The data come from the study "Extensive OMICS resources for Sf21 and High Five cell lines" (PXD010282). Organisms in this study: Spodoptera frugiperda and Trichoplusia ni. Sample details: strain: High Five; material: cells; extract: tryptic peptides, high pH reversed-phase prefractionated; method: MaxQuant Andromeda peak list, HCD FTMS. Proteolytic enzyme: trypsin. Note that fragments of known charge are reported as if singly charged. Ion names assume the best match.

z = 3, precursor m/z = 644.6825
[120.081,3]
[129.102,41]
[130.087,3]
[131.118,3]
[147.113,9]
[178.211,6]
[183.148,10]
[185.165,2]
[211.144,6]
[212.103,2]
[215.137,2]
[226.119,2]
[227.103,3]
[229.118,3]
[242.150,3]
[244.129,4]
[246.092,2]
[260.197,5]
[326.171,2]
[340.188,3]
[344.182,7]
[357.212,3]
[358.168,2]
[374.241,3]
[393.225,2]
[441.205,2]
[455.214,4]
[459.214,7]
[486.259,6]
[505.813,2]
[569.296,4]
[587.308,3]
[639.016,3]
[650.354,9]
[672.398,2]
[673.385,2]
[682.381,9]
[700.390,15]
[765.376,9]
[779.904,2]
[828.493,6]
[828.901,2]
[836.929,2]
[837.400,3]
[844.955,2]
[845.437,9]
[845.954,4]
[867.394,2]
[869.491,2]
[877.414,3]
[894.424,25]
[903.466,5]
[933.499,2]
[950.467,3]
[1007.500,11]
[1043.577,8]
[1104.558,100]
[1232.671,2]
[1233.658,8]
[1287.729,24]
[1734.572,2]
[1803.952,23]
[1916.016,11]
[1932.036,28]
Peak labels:
- Imm-F, 120.08
- y1-H2O, 129.10
- y1-NH3, 130.09
- y1, 147.11
- PL-CO internal, 183.15
- PL internal, 211.14
- TL internal, 215.14
- b2-H2O, 226.12
- b2-NH3, 227.10
- DL internal, 229.12
- b2, 244.13
- y2, 260.20
- LET-H2O internal, 326.17
- b3-NH3, 340.19
- LET internal, 344.18
- b3, 357.21
- y3, 374.24
- PLED internal, 455.21
- b4, 486.26
- b5-H2O, 569.30
- b5, 587.31
- prec-NH3 3+, 639.02
- y5, 650.35
- a6, 672.40
- y11 2+, 673.39
- b6-H2O, 682.38
- b6, 700.39
- y6, 765.38
- b13 2+, 779.90
- b7, 828.49
- b14 2+, 836.93
- y14 2+, 844.96
- y7, 894.42
- y8, 1007.50
- y9, 1104.56
- y10, 1232.67
- y15, 1803.95
- prec, 1932.04
Ranking:
  KDLETLKPLEDFENLK (prob. 99%)
Mods: none | Molecular formula: C87H142N20O29 | Monoisotopic mass: 1931.0252 Da | Mass error: +0.3 ppm | Share of listed intensity explained: 76% | Taxon: Trichoplusia ni | Observed mass: 1931.026 Da